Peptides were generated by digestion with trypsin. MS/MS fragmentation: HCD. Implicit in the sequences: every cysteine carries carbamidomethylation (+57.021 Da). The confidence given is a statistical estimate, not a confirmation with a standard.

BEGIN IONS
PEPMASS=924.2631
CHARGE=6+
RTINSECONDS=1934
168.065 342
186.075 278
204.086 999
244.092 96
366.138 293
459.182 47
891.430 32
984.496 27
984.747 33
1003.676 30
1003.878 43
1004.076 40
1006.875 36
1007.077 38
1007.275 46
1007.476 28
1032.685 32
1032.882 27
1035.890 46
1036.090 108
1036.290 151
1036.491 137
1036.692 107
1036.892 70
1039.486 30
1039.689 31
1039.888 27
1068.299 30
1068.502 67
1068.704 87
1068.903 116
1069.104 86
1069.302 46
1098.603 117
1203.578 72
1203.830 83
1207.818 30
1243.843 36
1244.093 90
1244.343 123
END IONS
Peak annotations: no assignments
Assignment: no confident match
Neutral mass: 5539.535 Da